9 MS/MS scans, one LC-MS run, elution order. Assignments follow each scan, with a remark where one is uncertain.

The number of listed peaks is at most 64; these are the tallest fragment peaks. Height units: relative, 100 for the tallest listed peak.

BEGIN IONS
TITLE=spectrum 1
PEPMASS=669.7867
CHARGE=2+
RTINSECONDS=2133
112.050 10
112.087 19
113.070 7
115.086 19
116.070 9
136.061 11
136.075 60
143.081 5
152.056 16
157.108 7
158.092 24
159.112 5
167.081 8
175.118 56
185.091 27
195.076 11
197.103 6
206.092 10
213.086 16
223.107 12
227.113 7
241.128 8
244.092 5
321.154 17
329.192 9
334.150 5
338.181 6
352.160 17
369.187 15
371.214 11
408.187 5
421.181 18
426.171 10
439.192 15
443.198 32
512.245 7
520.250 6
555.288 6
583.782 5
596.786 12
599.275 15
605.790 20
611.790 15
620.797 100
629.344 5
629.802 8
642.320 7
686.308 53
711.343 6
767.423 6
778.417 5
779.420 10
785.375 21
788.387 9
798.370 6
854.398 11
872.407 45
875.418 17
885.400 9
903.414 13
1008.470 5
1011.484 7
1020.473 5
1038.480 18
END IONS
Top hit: [Acetyl]-ST[Phospho]RSVSSSSYR
How sure: 0.70
Lower-ranked matches: [Acetyl]-S[Phospho]TRSVSSSSYR (0.30)
Ion assignments under the best match: 112.087 [R-NH3 immonium]; 136.075 [Y immonium]; 157.108 [y1-H2O]; 158.092 [y1-NH3]; 175.118 [y1]; 213.086 [b2-H3PO4]; 321.154 [y2-NH3]; 338.181 [y2]; 369.187 [b3-H3PO4]; 408.187 [y3-NH3]; 512.245 [y4]; 555.288 [b5-H3PO4]; 599.275 [y5]; 620.797 [parent-H3PO4++]; 642.320 [b6-H3PO4]; 686.308 [y6]; 785.375 [y7]; 854.398 [y8-H2O]; 872.407 [y8]; 903.414 [b9-H3PO4]; 1011.484 [y9-NH3]

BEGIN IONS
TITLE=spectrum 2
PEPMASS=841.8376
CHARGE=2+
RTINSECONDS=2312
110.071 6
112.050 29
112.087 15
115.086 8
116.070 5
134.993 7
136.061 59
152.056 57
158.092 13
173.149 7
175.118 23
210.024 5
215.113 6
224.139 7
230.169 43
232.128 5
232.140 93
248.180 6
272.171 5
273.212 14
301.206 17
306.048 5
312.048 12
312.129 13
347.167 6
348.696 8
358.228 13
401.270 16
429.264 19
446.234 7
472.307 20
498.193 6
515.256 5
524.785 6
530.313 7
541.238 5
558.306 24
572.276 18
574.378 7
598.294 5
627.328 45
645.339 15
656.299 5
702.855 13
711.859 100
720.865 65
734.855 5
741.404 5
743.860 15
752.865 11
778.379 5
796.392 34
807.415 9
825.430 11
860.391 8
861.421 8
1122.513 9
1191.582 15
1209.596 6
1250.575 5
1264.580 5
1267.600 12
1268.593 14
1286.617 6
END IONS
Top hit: [TMT6plex]-AGAES[Phospho]PTM[Oxidation]S[Phospho]VDGR
How sure: 0.85
Lower-ranked matches: [TMT6plex]-AGAESPT[Phospho]M[Oxidation]S[Phospho]VDGR (0.10)
Theoretical neutral mass: 1681.6623 Da
Precursor error: -1.0 ppm
Share of listed intensity explained: 36%
Cleavages seen: 8 of 12
Ion assignments under the best match: 112.087 [R-NH3 immonium]; 158.092 [y1-NH3]; 175.118 [y1]; 215.113 [y2-NH3]; 230.169 [intact tag]; 232.140 [y2]; 273.212 [a1]; 301.206 [b1]; 347.167 [y3]; 358.228 [b2]; 401.270 [a3]; 429.264 [b3]; 446.234 [y4]; 515.256 [y5-H3PO4]; 530.313 [a4]; 558.306 [b4]; 627.328 [b5-H3PO4]; 825.430 [b7-H3PO4]; 860.391 [y8-H3PO4]

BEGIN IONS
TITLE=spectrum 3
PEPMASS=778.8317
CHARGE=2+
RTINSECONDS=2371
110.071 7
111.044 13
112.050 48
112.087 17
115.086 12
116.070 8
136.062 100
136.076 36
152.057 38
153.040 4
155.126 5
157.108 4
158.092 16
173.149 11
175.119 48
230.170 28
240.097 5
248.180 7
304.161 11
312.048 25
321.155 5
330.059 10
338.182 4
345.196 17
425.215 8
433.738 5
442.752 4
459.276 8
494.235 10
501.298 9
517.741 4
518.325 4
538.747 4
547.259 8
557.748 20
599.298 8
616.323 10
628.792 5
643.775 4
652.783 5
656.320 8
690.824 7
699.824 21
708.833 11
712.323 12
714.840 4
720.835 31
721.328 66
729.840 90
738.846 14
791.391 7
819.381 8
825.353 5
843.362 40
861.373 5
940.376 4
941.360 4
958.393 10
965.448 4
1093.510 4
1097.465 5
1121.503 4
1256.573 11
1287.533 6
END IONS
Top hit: [TMT6plex]-DRDGYES[Phospho]SYR
How sure: 0.95
Theoretical neutral mass: 1555.6507 Da
Precursor error: -1.2 ppm
Share of listed intensity explained: 42%
Cleavages seen: 7 of 9
Ion assignments: 112.087 [R-NH3 immonium]; 136.076 [Y immonium]; 157.108 [y1-H2O]; 158.092 [y1-NH3]; 175.119 [y1]; 230.170 [intact tag]; 321.155 [y2-NH3]; 338.182 [y2]; 345.196 [b1]; 425.215 [y3]; 494.235 [y4-H3PO4]; 501.298 [b2]; 517.741 [b7-H3PO4++]; 557.748 [y9-H3PO4++]; 599.298 [b3-NH3]; 616.323 [b3]; 656.320 [b4-NH3]; 729.840 [parent-H3PO4++]; 819.381 [b5-NH3]; 843.362 [y7-H3PO4]; 958.393 [y8-H3PO4]; 965.448 [b6]; 1121.503 [b8-H3PO4]

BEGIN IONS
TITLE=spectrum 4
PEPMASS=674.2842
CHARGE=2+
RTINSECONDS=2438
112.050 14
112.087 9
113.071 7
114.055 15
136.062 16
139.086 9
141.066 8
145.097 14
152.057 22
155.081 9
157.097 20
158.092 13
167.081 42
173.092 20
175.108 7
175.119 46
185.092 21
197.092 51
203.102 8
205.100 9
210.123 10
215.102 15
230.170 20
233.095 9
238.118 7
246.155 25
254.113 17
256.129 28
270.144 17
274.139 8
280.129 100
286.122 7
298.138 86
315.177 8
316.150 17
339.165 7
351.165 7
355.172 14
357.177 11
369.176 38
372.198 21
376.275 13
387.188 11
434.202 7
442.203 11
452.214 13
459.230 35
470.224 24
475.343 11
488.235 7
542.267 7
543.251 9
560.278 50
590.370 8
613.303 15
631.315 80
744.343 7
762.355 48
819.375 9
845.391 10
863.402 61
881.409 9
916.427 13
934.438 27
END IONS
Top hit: [Acetyl]-ATTATMATSGS[Phospho]AR
How sure: 0.90
Lower-ranked matches: [Acetyl]-ATTATMATS[Phospho]GSAR (0.10)
Theoretical neutral mass: 1346.5537 Da
Precursor error: +0.1 ppm
Share of listed intensity explained: 62%
Cleavages seen: 7 of 12
Ion assignments under the best match: 112.087 [R-NH3 immonium]; 114.055 [b1]; 145.097 [int TA-CO]; 155.081 [int TA-H2O]; 158.092 [y1-NH3]; 173.092 [int TA]; 175.108 [int TT-CO]; 175.119 [y1]; 185.092 [int TT-H2O]; 197.092 [b2-H2O]; 203.102 [int TT]; 205.100 [int TM-CO]; 215.102 [b2]; 233.095 [int TM]; 246.155 [y2]; 256.129 [int TTA-H2O]; 274.139 [int TTA]; 298.138 [b3-H2O]; 315.177 [y3-H3PO4]; 316.150 [b3]; 369.176 [b4-H2O]; 372.198 [y4-H3PO4]; 387.188 [b4]; 459.230 [y5-H3PO4]; 470.224 [b5-H2O]; 488.235 [b5]; 560.278 [y6-H3PO4]; 631.315 [y7-H3PO4]; 762.355 [y8-H3PO4]; 863.402 [y9-H3PO4]; 934.438 [y10-H3PO4]

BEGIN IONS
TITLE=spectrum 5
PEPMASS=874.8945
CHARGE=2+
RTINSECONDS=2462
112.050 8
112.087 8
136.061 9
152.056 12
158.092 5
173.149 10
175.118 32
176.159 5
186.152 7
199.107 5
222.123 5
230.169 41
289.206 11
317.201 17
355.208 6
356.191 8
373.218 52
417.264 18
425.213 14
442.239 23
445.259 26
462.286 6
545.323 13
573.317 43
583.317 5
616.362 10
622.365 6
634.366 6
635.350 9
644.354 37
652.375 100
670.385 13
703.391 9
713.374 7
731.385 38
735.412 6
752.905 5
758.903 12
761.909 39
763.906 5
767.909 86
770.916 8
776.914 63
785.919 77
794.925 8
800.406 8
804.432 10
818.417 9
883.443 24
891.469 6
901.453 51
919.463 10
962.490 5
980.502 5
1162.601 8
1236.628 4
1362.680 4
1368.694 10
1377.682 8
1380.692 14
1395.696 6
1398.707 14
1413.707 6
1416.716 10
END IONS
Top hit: [TMT6plex]-SGAQASST[Phospho]PLS[Phospho]PTR
How sure: 0.98
Theoretical neutral mass: 1747.7746 Da
Precursor error: -0.1 ppm
Share of listed intensity explained: 50%
Cleavages seen: 8 of 13
Ion assignments: 112.087 [R-NH3 immonium]; 158.092 [y1-NH3]; 175.118 [y1]; 199.107 [int PT]; 230.169 [intact tag]; 289.206 [a1]; 317.201 [b1]; 355.208 [y3-H2O]; 356.191 [y3-NH3]; 373.218 [y3]; 417.264 [a3]; 442.239 [y4-H3PO4]; 445.259 [b3]; 545.323 [a4]; 573.317 [b4]; 616.362 [a5]; 644.354 [b5]; 652.375 [y6-H3PO4]; 703.391 [a6]; 713.374 [b6-H2O]; 731.385 [b6]; 800.406 [b7-H2O]; 818.417 [b7]; 901.453 [b8-H3PO4]

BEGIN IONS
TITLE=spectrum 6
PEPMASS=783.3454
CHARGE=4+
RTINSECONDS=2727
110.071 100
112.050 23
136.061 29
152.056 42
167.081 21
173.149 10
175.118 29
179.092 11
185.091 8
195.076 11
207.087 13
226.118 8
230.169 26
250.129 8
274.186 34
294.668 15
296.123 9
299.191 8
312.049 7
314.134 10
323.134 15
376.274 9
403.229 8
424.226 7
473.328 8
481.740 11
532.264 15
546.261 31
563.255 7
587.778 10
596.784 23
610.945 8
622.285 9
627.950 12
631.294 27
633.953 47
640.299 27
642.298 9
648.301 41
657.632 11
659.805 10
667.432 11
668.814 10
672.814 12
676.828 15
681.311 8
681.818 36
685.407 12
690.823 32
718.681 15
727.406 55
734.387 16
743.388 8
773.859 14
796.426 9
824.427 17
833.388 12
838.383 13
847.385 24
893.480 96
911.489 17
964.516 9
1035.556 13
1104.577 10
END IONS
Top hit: [TMT6plex]-SRDESASETST[Phospho]PSEHSAAPS[Phospho]PQVEVR
How sure: 0.40
Lower-ranked matches: [TMT6plex]-SRDESASETSTPS[Phospho]EHSAAPS[Phospho]PQVEVR (0.30); [TMT6plex]-SRDESASETSTPSEHS[Phospho]AAPS[Phospho]PQVEVR (0.10); [TMT6plex]-SRDESASETS[Phospho]TPSEHSAAPS[Phospho]PQVEVR (0.10)
Ion assignments under the best match: 110.071 [H immonium]; 167.081 [int PS-H2O]; 175.118 [y1]; 185.091 [int PS]; 226.118 [int PQ]; 230.169 [intact tag]; 274.186 [y2]; 294.668 [b3++]; 296.123 [int PSE-H2O]; 314.134 [int PSE]; 403.229 [y3]; 481.740 [b7++]; 546.261 [b8++]; 587.778 [b9-H2O++]; 596.784 [b9++]; 631.294 [b10-H2O++]; 640.299 [b10++]; 681.818 [b11-H3PO4++]; 727.406 [y6]; 773.859 [b13-H3PO4++]; 796.426 [y7-H3PO4]; 838.383 [b14-H3PO4++]; 893.480 [y8-H3PO4]; 964.516 [y9-H3PO4]; 1035.556 [y10-H3PO4]

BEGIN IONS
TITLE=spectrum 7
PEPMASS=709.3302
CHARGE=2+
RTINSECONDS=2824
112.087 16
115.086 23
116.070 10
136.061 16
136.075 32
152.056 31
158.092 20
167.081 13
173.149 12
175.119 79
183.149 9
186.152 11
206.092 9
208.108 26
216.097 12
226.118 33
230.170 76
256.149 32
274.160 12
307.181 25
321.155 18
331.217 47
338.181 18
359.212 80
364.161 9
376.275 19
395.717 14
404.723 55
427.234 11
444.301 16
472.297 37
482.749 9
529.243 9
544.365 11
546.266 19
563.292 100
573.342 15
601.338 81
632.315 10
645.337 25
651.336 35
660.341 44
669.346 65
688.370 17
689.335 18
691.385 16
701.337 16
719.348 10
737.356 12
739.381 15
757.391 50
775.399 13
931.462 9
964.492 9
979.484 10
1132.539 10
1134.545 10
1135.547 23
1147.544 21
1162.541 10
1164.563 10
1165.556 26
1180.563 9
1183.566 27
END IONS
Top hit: [TMT6plex]-EIESS[Phospho]PQYR
How sure: 0.99
Theoretical neutral mass: 1416.6489 Da
Precursor error: -2.2 ppm
Share of listed intensity explained: 52%
Cleavages seen: 7 of 8
Ion assignments: 112.087 [R-NH3 immonium]; 136.075 [Y immonium]; 158.092 [y1-NH3]; 175.119 [y1]; 226.118 [int PQ]; 230.170 [intact tag]; 321.155 [y2-NH3]; 331.217 [a1]; 338.181 [y2]; 359.212 [b1]; 444.301 [a2]; 472.297 [b2]; 546.266 [y4-NH3]; 563.292 [y4]; 573.342 [a3]; 601.338 [b3]; 632.315 [y5-H3PO4]; 660.341 [parent-H3PO4++]; 688.370 [b4]; 719.348 [y6-H3PO4]; 757.391 [b5-H3PO4]

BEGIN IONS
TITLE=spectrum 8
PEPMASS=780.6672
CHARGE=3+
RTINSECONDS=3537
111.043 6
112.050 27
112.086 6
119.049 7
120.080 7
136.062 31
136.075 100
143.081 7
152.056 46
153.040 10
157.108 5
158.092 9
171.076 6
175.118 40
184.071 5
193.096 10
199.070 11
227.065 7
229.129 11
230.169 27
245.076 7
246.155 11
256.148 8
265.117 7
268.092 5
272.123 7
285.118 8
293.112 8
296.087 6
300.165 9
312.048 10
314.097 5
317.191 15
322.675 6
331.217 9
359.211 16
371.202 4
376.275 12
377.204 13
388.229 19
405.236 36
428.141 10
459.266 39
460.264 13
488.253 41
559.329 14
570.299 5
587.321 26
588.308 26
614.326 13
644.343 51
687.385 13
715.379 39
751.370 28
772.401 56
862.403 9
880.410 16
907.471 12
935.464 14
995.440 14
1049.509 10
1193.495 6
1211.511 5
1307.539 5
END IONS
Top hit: [TMT6plex]-EEVGAGYNS[Phospho]EDEYEAAAAR
How sure: 0.99
Theoretical neutral mass: 2338.9794 Da
Precursor error: +0.2 ppm
Share of listed intensity explained: 72%
Cleavages seen: 17 of 18
Ion assignments: 112.086 [R-NH3 immonium]; 136.075 [Y immonium]; 143.081 [int AA]; 157.108 [y1-H2O]; 158.092 [y1-NH3]; 175.118 [y1]; 227.065 [int ED-H2O]; 229.129 [y2-NH3]; 230.169 [intact tag]; 245.076 [int ED]; 246.155 [y2]; 265.117 [int EY-CO]; 272.123 [int EAA]; 293.112 [int EY]; 300.165 [y3-NH3]; 317.191 [y3]; 331.217 [a1]; 359.211 [b1]; 371.202 [y4-NH3]; 388.229 [y4]; 459.266 [y5]; 460.264 [a2]; 488.253 [b2]; 559.329 [a3]; 570.299 [y6-H2O]; 587.321 [b3]; 588.308 [y6]; 644.343 [b4]; 687.385 [a5]; 715.379 [b5]; 751.370 [y7]; 772.401 [b6]; 862.403 [y8-H2O]; 880.410 [y8]; 907.471 [a7]; 935.464 [b7]; 995.440 [y9]; 1049.509 [b8]; 1193.495 [y11-H3PO4]; 1307.539 [y12-H3PO4]

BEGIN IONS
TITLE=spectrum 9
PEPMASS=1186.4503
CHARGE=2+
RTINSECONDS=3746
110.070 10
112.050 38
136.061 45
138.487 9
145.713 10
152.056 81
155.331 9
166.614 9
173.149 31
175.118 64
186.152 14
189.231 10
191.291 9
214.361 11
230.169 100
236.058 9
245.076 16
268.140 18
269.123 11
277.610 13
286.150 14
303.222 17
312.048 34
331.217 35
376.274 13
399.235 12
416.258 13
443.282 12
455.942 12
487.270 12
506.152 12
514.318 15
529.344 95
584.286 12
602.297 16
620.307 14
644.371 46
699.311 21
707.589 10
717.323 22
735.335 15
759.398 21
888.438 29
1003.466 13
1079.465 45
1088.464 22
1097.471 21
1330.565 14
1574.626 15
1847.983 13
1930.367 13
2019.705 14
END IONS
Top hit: [TMT6plex]-TSS[Phospho]DDES[Phospho]EEDEDDLLQR
How sure: 0.70
Lower-ranked matches: [TMT6plex]-TS[Phospho]SDDES[Phospho]EEDEDDLLQR (0.30)
Ion assignments under the best match: 175.118 [y1]; 230.169 [intact tag]; 286.150 [y2-NH3]; 303.222 [a1]; 331.217 [b1]; 399.235 [y3-NH3]; 416.258 [y3]; 487.270 [b3-H3PO4]; 529.344 [y4]; 602.297 [b4-H3PO4]; 644.371 [y5]; 717.323 [b5-H3PO4]; 759.398 [y6]; 888.438 [y7]; 1003.466 [y8]; 1330.565 [y11-H3PO4]

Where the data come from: Sampled organism(s): Homo sapiens. Digestion of the proteins employed trypsin. Mass spectrometer used: Q Exactive.